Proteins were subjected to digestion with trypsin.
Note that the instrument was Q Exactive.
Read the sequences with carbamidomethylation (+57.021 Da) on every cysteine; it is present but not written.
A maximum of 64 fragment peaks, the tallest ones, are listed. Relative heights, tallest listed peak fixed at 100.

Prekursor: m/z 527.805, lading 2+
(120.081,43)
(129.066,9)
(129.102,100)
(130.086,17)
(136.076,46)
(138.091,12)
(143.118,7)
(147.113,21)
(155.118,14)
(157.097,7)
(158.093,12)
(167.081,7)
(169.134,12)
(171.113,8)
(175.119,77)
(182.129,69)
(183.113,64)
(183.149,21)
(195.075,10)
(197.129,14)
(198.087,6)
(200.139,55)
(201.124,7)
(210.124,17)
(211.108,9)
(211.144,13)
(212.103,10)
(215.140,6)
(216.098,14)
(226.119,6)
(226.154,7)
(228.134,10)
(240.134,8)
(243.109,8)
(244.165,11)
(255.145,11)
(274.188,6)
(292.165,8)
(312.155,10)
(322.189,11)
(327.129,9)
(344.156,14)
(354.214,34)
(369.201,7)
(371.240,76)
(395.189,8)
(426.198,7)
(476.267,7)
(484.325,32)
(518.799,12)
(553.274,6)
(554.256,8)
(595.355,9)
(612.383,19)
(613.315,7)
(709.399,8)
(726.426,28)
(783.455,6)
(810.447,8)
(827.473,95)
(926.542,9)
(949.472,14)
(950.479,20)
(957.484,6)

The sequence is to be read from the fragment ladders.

Precursor at m/z 527.805 and 2+, hence neutral mass 1053.595 Da.

y ladder, read from the C-terminal end, beginning with water plus a proton (19.018):
y1 175.119: +156.101 = R
y2 274.188: +99.069 = V
y3 371.240: +97.052 = P
y4 484.325: +113.085 = L/I
y5 612.383: +128.058 = Q
y6 726.426: +114.043 = N
y7 827.473: +101.047 = T
y8 926.542: +99.069 = V
Gap from the last y ion to MH+: 128.06 = Q

The spectrum matches QVTNQLPVR, whose calculated mass is 1053.593 Da. Caveat: nothing in these steps tells L from I.

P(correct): 99%
Fragment annotation: [(158.093, "y1-NH3"), (169.134, "int. PV-CO"), (175.119, "y1"), (183.113, "int. VT-H2O"), (183.149, "int. LP-CO"), (197.129, "int. PV"), (198.087, "int. TN-H2O"), (200.139, "a2"), (201.124, "int. VT"), (210.124, "b2-H2O"), (211.108, "b2-NH3"), (211.144, "int. LP"), (216.098, "int. TN"), (228.134, "b2"), (243.109, "int. NQ"), (274.188, "y2"), (312.155, "b3-NH3"), (344.156, "int. TNQ"), (354.214, "y3-NH3"), (371.240, "y3"), (426.198, "b4-NH3"), (484.325, "y4"), (518.799, "precursor-H2O^2"), (553.274, "b5-H2O"), (554.256, "b5-NH3"), (595.355, "y5-NH3"), (612.383, "y5"), (709.399, "y6-NH3"), (726.426, "y6"), (810.447, "y7-NH3"), (827.473, "y7"), (926.542, "y8")]